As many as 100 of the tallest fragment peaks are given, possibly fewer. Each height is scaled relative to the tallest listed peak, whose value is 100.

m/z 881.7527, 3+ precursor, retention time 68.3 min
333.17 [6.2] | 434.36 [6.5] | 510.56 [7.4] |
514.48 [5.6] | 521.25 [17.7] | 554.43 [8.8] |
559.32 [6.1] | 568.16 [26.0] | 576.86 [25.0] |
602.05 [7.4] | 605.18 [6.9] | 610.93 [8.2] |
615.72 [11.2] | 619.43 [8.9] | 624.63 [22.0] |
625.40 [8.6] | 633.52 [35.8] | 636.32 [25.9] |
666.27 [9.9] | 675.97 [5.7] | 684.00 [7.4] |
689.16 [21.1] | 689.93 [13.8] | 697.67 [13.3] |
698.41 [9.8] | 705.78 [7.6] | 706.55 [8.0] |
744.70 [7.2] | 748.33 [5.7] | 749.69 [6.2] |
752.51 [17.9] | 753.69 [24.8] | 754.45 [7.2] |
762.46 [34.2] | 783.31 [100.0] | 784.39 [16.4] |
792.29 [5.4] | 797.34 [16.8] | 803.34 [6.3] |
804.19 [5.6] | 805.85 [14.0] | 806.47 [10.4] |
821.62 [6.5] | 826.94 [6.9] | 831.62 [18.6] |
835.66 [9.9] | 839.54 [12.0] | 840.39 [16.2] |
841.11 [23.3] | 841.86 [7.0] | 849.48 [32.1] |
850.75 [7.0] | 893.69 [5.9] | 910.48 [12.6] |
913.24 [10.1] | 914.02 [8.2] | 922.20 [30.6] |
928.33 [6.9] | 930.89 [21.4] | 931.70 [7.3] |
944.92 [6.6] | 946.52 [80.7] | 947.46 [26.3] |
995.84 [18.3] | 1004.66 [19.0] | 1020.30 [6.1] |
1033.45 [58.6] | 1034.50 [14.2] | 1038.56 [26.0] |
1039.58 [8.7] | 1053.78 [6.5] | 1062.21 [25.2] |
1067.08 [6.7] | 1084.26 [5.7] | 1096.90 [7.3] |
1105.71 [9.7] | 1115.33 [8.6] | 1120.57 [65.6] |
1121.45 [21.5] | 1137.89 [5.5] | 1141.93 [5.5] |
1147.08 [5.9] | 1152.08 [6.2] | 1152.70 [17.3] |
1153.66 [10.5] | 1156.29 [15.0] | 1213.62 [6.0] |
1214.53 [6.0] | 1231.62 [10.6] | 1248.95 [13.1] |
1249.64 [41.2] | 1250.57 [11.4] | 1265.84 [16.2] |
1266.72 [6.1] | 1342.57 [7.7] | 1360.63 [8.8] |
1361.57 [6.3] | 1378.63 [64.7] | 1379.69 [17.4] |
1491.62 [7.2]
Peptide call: GPLFSHLSAQNIEESSYFDSTWK, probability 0.80; else GPLFSHLSAQNLEESSYFDSTWK, probability 0.20
Observed mass: 2642.236 Da
Matched peaks (best match): y_2 at 333.17, y_3 at 434.36, y_4 at 521.25, y_5 at 636.32, y_6 at 783.31, y_8 at 1033.45, y_9 at 1120.57, y_10 at 1249.64, y_11 at 1378.63, y_12 at 1491.62, y_13(2+) at 803.34, y_19(2+) at 1115.33, b_7 at 752.51, b_8 at 839.54, b_9 at 910.48, b_10 at 1038.56, b_11 at 1152.70, b_11(2+) at 576.86, b_12 at 1265.84, b_12(2+) at 633.52, b_14(2+) at 762.46, b_15(2+) at 805.85, b_16(2+) at 849.48, b_17(2+) at 930.89, b_18(2+) at 1004.66, b_19(2+) at 1062.21, b_20(2+) at 1105.71, b_21(2+) at 1156.29, b_22(2+) at 1248.95, y_11-H2O at 1360.63, b_16-H2O(2+) at 840.39, b_17-H2O(2+) at 922.20, b_21-H2O(2+) at 1147.08, y_7 or y_16(2+) at 946.52, y_6 isotope at 784.39, y_8 isotope at 1034.50, b_10 isotope at 1039.58, y_9 isotope at 1121.45, b_11 isotope at 1153.66, y_10 isotope at 1250.57, b_12 isotope at 1266.72, y_11 isotope at 1379.69

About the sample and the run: Species in the dataset: Mus musculus and Rattus norvegicus. Experimental condition: method: Orbitrap Elite, nanoLC-MS/MS, CID top-10, positive; genotype: Noelin-1 knockout; treatment: affinity purification with anti-Noelin-1 antibody (commercial). Proteins were proteolysed with trypsin. Peptides were fragmented with CID. Expect fragment mass errors of up to 0.5 m/z.